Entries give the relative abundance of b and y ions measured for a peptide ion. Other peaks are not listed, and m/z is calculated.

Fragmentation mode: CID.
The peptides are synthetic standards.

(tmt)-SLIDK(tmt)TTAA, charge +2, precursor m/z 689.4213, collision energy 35
m_z=317.20, abundance=12.00, annotation=b1
m_z=430.29, abundance=17.00, annotation=b2
m_z=508.33, abundance=23.00, annotation=b5^2
m_z=543.37, abundance=15.00, annotation=b3
m_z=558.86, abundance=22.00, annotation=b6^2
m_z=609.38, abundance=64.01, annotation=b7^2
m_z=644.90, abundance=43.99, annotation=b8^2
m_z=658.40, abundance=100.00, annotation=b4
m_z=720.45, abundance=79.00, annotation=y5
m_z=835.47, abundance=20.00, annotation=y6
m_z=948.56, abundance=15.00, annotation=y7
m_z=1015.66, abundance=1.00, annotation=b5
m_z=1061.64, abundance=12.00, annotation=y8
m_z=1116.70, abundance=1.00, annotation=b6

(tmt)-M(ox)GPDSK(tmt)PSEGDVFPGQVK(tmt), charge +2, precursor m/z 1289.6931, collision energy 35
m_z=376.28, abundance=12.28, annotation=y1
m_z=475.34, abundance=8.77, annotation=y2
m_z=603.40, abundance=5.26, annotation=y3
m_z=646.31, abundance=35.08, annotation=b4
m_z=660.42, abundance=3.51, annotation=y4
m_z=757.48, abundance=100.00, annotation=y5
m_z=837.92, abundance=3.51, annotation=b12^2
m_z=904.55, abundance=29.83, annotation=y6
m_z=911.46, abundance=3.51, annotation=b13^2
m_z=923.53, abundance=5.26, annotation=y13^2
m_z=967.04, abundance=82.47, annotation=y14^2
m_z=1003.61, abundance=70.17, annotation=y7
m_z=1073.08, abundance=10.53, annotation=y16^2
m_z=1090.60, abundance=28.08, annotation=b6
m_z=1102.06, abundance=28.08, annotation=b17^2
m_z=1118.64, abundance=3.51, annotation=y8
m_z=1175.66, abundance=33.33, annotation=y9
m_z=1274.68, abundance=1.75, annotation=b8
m_z=1304.70, abundance=1.75, annotation=y10
m_z=1391.74, abundance=1.75, annotation=y11
m_z=1403.72, abundance=14.04, annotation=b9
m_z=1460.75, abundance=5.26, annotation=b10
m_z=1488.79, abundance=43.85, annotation=y12
m_z=1575.77, abundance=42.11, annotation=b11
m_z=1674.84, abundance=10.53, annotation=b12
m_z=1821.91, abundance=19.30, annotation=b13
m_z=1933.08, abundance=35.08, annotation=y14

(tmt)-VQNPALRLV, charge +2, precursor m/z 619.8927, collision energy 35
m_z=231.17, abundance=2.50, annotation=y2
m_z=329.24, abundance=18.75, annotation=b1
m_z=387.27, abundance=3.75, annotation=y3
m_z=455.78, abundance=1.25, annotation=y8^2
m_z=457.30, abundance=17.50, annotation=b2
m_z=500.36, abundance=2.50, annotation=y4
m_z=504.81, abundance=100.00, annotation=b7^2
m_z=561.35, abundance=32.50, annotation=b8^2
m_z=571.39, abundance=52.49, annotation=y5
m_z=668.45, abundance=30.00, annotation=y6
m_z=739.43, abundance=30.00, annotation=b5
m_z=782.49, abundance=17.50, annotation=y7
m_z=852.51, abundance=16.25, annotation=b6
m_z=910.55, abundance=37.50, annotation=y8

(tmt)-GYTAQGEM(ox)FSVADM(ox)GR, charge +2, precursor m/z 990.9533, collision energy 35
m_z=379.18, abundance=50.00, annotation=y3
m_z=750.40, abundance=50.00, annotation=b5
m_z=936.46, abundance=50.00, annotation=b7
m_z=1602.73, abundance=100.00, annotation=b13

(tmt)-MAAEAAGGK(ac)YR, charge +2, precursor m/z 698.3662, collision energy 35
m_z=338.18, abundance=4.00, annotation=y2
m_z=361.21, abundance=54.98, annotation=b1
m_z=432.25, abundance=50.00, annotation=b2
m_z=503.28, abundance=39.99, annotation=b3
m_z=508.29, abundance=4.00, annotation=y3
m_z=565.31, abundance=9.00, annotation=y4
m_z=622.33, abundance=34.01, annotation=y5
m_z=632.33, abundance=95.02, annotation=b4
m_z=693.37, abundance=7.00, annotation=y6
m_z=703.36, abundance=29.00, annotation=b5
m_z=764.40, abundance=97.02, annotation=y7
m_z=774.40, abundance=41.99, annotation=b6
m_z=831.42, abundance=20.00, annotation=b7
m_z=888.44, abundance=17.00, annotation=b8
m_z=893.45, abundance=49.00, annotation=y8
m_z=964.48, abundance=66.02, annotation=y9
m_z=1035.52, abundance=100.00, annotation=y10
m_z=1058.55, abundance=37.99, annotation=b9
m_z=1221.61, abundance=18.99, annotation=b10

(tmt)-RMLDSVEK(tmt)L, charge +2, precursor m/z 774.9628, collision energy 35
m_z=386.27, abundance=4.00, annotation=b1
m_z=489.36, abundance=18.01, annotation=y2
m_z=517.31, abundance=2.00, annotation=b2
m_z=530.79, abundance=1.00, annotation=b7^2
m_z=618.40, abundance=5.00, annotation=y3
m_z=630.40, abundance=4.00, annotation=b3
m_z=709.42, abundance=23.00, annotation=b8^2
m_z=717.47, abundance=5.00, annotation=y4
m_z=745.42, abundance=100.00, annotation=b4
m_z=804.50, abundance=87.99, annotation=y5
m_z=832.45, abundance=1.00, annotation=b5
m_z=919.53, abundance=5.00, annotation=y6
m_z=931.52, abundance=2.00, annotation=b6
m_z=1032.61, abundance=5.00, annotation=y7
m_z=1060.57, abundance=13.00, annotation=b7
m_z=1163.65, abundance=9.00, annotation=y8

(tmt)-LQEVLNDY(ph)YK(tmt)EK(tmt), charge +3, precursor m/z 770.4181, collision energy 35
m_z=343.25, abundance=10.00, annotation=b1
m_z=376.28, abundance=20.00, annotation=y1
m_z=431.79, abundance=6.00, annotation=y3^2
m_z=471.31, abundance=9.00, annotation=b2
m_z=505.32, abundance=12.00, annotation=y2
m_z=513.32, abundance=15.00, annotation=y4^2
m_z=600.36, abundance=25.00, annotation=b3
m_z=634.84, abundance=100.00, annotation=y5^2
m_z=692.35, abundance=15.00, annotation=y6^2
m_z=699.42, abundance=24.00, annotation=b4
m_z=749.37, abundance=18.01, annotation=y7^2
m_z=805.92, abundance=30.00, annotation=y8^2
m_z=812.51, abundance=13.00, annotation=b5
m_z=855.45, abundance=14.00, annotation=y9^2
m_z=862.58, abundance=10.00, annotation=y3
m_z=902.97, abundance=14.00, annotation=b10^2
m_z=919.97, abundance=11.00, annotation=y10^2
m_z=926.55, abundance=14.00, annotation=b6
m_z=967.49, abundance=27.00, annotation=b11^2
m_z=1025.64, abundance=4.00, annotation=y4
m_z=1041.58, abundance=54.98, annotation=b7
m_z=1268.67, abundance=1.00, annotation=y5
m_z=1284.61, abundance=2.00, annotation=b8
m_z=1383.70, abundance=5.00, annotation=y6
m_z=1447.67, abundance=1.00, annotation=b9
m_z=1610.82, abundance=1.00, annotation=y8

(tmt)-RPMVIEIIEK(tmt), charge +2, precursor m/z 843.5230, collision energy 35
m_z=376.28, abundance=56.98, annotation=y1
m_z=386.27, abundance=36.01, annotation=b1
m_z=413.76, abundance=4.00, annotation=b5^2
m_z=430.77, abundance=1.00, annotation=y5^2
m_z=478.28, abundance=4.00, annotation=b6^2
m_z=483.32, abundance=1.00, annotation=b2
m_z=487.31, abundance=5.00, annotation=y6^2
m_z=505.32, abundance=26.00, annotation=y2
m_z=534.83, abundance=5.00, annotation=b7^2
m_z=591.37, abundance=5.00, annotation=b8^2
m_z=614.36, abundance=3.00, annotation=b3
m_z=618.40, abundance=20.00, annotation=y3
m_z=650.89, abundance=2.00, annotation=y9^2
m_z=655.89, abundance=9.00, annotation=b9^2
m_z=713.43, abundance=8.00, annotation=b4
m_z=731.49, abundance=47.00, annotation=y4
m_z=826.52, abundance=18.99, annotation=b5
m_z=860.53, abundance=12.00, annotation=y5
m_z=955.56, abundance=43.99, annotation=b6
m_z=973.61, abundance=21.00, annotation=y6
m_z=1068.64, abundance=18.01, annotation=b7
m_z=1072.68, abundance=8.00, annotation=y7
m_z=1181.73, abundance=16.00, annotation=b8
m_z=1203.72, abundance=2.00, annotation=y8
m_z=1300.77, abundance=100.00, annotation=y9
m_z=1310.77, abundance=54.00, annotation=b9

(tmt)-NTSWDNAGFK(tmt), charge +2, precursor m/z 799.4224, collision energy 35
m_z=344.21, abundance=11.00, annotation=b1
m_z=376.28, abundance=52.00, annotation=y1
m_z=445.26, abundance=7.00, annotation=b2
m_z=523.34, abundance=11.00, annotation=y2
m_z=532.29, abundance=13.00, annotation=b3
m_z=533.78, abundance=4.00, annotation=y7^2
m_z=577.30, abundance=3.00, annotation=y8^2
m_z=580.37, abundance=35.01, annotation=y3
m_z=627.82, abundance=3.00, annotation=y9^2
m_z=651.40, abundance=15.00, annotation=y4
m_z=718.37, abundance=11.00, annotation=b4
m_z=765.45, abundance=100.00, annotation=y5
m_z=833.40, abundance=81.01, annotation=b5
m_z=880.47, abundance=16.00, annotation=y6
m_z=947.44, abundance=20.00, annotation=b6
m_z=1018.48, abundance=15.00, annotation=b7
m_z=1066.55, abundance=18.01, annotation=y7
m_z=1075.50, abundance=11.00, annotation=b8
m_z=1153.58, abundance=5.00, annotation=y8
m_z=1222.57, abundance=14.00, annotation=b9
m_z=1254.63, abundance=9.00, annotation=y9

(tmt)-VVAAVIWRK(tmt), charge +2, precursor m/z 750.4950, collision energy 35
m_z=329.24, abundance=52.00, annotation=b1
m_z=376.28, abundance=66.02, annotation=y1
m_z=428.31, abundance=39.99, annotation=b2
m_z=499.34, abundance=45.00, annotation=b3
m_z=501.33, abundance=4.00, annotation=y6^2
m_z=532.38, abundance=8.00, annotation=y2
m_z=536.85, abundance=5.00, annotation=y7^2
m_z=562.86, abundance=23.00, annotation=b8^2
m_z=570.38, abundance=47.00, annotation=b4
m_z=586.38, abundance=11.00, annotation=y8^2
m_z=669.45, abundance=52.00, annotation=b5
m_z=718.46, abundance=77.00, annotation=y3
m_z=782.53, abundance=37.01, annotation=b6
m_z=831.54, abundance=37.01, annotation=y4
m_z=930.61, abundance=29.00, annotation=y5
m_z=968.61, abundance=4.00, annotation=b7
m_z=1001.65, abundance=41.99, annotation=y6
m_z=1072.68, abundance=68.02, annotation=y7
m_z=1124.71, abundance=46.00, annotation=b8
m_z=1171.75, abundance=100.00, annotation=y8

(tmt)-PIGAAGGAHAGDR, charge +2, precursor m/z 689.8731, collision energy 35
m_z=290.15, abundance=2.00, annotation=y2
m_z=327.22, abundance=4.00, annotation=b1
m_z=342.16, abundance=3.00, annotation=y7^2
m_z=347.17, abundance=5.00, annotation=y3
m_z=406.19, abundance=2.00, annotation=y9^2
m_z=418.20, abundance=9.00, annotation=y4
m_z=440.31, abundance=34.01, annotation=b2
m_z=441.71, abundance=3.00, annotation=y10^2
m_z=470.22, abundance=2.00, annotation=y11^2
m_z=481.27, abundance=36.01, annotation=b9^2
m_z=497.33, abundance=32.01, annotation=b3
m_z=516.79, abundance=30.00, annotation=b10^2
m_z=526.77, abundance=3.00, annotation=y12^2
m_z=545.30, abundance=5.00, annotation=b11^2
m_z=555.26, abundance=18.01, annotation=y5
m_z=568.37, abundance=49.00, annotation=b4
m_z=602.82, abundance=31.01, annotation=b12^2
m_z=626.30, abundance=60.01, annotation=y6
m_z=639.40, abundance=37.99, annotation=b5
m_z=683.32, abundance=6.00, annotation=y7
m_z=696.42, abundance=18.01, annotation=b6
m_z=740.34, abundance=35.01, annotation=y8
m_z=753.45, abundance=17.00, annotation=b7
m_z=811.38, abundance=35.01, annotation=y9
m_z=824.48, abundance=43.99, annotation=b8
m_z=882.42, abundance=17.00, annotation=y10
m_z=939.44, abundance=83.98, annotation=y11
m_z=961.54, abundance=18.01, annotation=b9
m_z=1032.58, abundance=9.00, annotation=b10
m_z=1052.52, abundance=17.00, annotation=y12
m_z=1089.60, abundance=5.00, annotation=b11
m_z=1204.63, abundance=100.00, annotation=b12

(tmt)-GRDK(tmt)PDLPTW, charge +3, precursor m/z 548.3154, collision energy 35
m_z=205.10, abundance=2.00, annotation=y1
m_z=279.66, abundance=6.00, annotation=b3^2
m_z=306.14, abundance=4.00, annotation=y2
m_z=403.20, abundance=6.00, annotation=y3
m_z=458.29, abundance=4.00, annotation=b4^2
m_z=516.28, abundance=23.00, annotation=y4
m_z=558.32, abundance=3.00, annotation=b3
m_z=564.33, abundance=100.00, annotation=b6^2
m_z=620.87, abundance=5.00, annotation=b7^2
m_z=719.92, abundance=8.00, annotation=b9^2
m_z=728.36, abundance=2.00, annotation=y6
m_z=1085.62, abundance=2.00, annotation=y7